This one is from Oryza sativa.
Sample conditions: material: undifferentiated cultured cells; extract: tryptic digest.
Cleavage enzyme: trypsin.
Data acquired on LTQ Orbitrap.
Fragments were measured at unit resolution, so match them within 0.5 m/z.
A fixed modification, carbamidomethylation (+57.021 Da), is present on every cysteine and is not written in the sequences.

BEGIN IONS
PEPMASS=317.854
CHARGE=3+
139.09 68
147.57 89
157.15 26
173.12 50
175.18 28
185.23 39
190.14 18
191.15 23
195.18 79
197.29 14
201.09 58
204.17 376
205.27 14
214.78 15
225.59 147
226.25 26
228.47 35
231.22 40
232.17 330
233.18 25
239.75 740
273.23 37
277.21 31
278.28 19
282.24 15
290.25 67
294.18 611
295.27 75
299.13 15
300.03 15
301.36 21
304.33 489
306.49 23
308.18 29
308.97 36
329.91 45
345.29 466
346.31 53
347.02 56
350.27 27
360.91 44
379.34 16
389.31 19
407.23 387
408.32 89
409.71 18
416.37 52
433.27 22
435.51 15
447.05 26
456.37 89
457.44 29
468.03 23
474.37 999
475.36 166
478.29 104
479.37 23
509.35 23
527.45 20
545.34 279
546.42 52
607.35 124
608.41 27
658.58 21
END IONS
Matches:
1) RHLAEIGR: 99%
Formula: C40H70N16O11 | Bond coverage: 6 of 7
Fragment annotation: 147.57 (b2^2), 157.15 (y1-18), 175.18 (y1), 204.17 (b3^2), 232.17 (y2), 239.75 (b4^2), 273.23 (y5^2), 294.18 (b2), 304.33 (b5^2), 345.29 (y3), 407.23 (b3), 408.32 (b3 M+1), 456.37 (y4-18), 457.44 (y4-18 M+1), 474.37 (y4), 475.36 (y4 M+1), 478.29 (b4), 479.37 (b4 M+1), 545.34 (y5), 546.42 (y5 M+1), 607.35 (b5), 608.41 (b5 M+1)